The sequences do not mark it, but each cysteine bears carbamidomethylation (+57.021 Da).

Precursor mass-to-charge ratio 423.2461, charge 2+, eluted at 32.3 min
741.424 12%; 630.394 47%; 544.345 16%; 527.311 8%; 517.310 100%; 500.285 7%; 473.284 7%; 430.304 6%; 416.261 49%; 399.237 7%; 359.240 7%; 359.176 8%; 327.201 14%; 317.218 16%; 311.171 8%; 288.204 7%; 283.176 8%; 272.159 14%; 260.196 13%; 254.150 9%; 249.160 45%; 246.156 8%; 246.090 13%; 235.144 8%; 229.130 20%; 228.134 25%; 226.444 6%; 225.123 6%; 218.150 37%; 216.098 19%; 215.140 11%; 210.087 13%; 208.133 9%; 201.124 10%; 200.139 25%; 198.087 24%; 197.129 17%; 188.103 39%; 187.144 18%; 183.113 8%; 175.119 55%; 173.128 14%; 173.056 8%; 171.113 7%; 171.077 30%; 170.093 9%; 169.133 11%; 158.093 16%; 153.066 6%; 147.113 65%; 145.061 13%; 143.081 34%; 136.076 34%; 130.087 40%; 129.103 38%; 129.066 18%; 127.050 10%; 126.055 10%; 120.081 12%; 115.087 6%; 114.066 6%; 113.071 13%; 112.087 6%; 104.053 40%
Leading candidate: NTLTGLAR (99%)
Error: +1.2 ppm; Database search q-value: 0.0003; Protein's organism: Drosophila melanogaster; Measured neutral mass: 844.478 Da; Stretches of unproven order: N1-T2
Annotation:
y5: 517.310
y1: 175.119
y4: 416.261
y6: 630.394
a2: 188.103
b2-H2O: 198.087
y2-NH3: 229.130
b2: 216.098
y1-NH3: 158.093
internal-LTG: 272.159
internal-LTG-H2O: 254.150
y2: 246.156
b3-H2O: 311.171
y3: 359.240
y4-NH3: 399.237
y5-NH3: 500.285
imm(R-NH3): 112.087

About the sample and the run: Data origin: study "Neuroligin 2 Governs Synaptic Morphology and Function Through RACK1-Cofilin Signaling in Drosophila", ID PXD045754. The sample was sourced from Drosophila melanogaster. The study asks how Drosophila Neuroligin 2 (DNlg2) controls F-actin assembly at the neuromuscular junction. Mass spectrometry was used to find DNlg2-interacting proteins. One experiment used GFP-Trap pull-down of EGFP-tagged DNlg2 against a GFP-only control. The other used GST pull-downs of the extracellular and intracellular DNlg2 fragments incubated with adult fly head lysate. Digestion: trypsin. The instrument was Q Exactive, and the fragmentation method was HCD.